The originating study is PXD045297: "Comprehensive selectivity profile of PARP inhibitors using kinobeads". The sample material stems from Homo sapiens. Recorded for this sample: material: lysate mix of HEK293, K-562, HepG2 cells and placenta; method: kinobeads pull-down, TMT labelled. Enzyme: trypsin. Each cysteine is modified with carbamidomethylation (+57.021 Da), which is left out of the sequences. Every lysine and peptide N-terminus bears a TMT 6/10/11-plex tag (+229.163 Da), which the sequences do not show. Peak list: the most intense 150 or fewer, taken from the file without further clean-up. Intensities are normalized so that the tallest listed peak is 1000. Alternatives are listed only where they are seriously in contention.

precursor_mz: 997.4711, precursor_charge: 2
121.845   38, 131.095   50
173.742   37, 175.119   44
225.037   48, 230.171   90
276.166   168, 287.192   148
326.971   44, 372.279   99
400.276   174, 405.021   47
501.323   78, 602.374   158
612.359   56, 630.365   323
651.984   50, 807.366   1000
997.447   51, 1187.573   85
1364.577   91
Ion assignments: 175.119: y1 +R | 276.166: y2 +T | 807.366: y7 | 1364.577: y13 | 287.192: b1 +G | 400.276: b2 +L | 501.323: b3 +T | 630.365: b4 +E | 1187.573: b10 | 612.359: b4-H2O | 372.279: a2 | 602.374: a4 | 230.171: intact tag
Call: GLTEPNSGSDPSSMETR (confidence 0.90)
Modifications: only the fixed ones
Formula: C77[13C]4H133N22[15N]O33S
Precursor error: +0.8 ppm
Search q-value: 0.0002
Taxon: Homo sapiens
Residues whose order the peaks leave open: P5-D10, P11-E15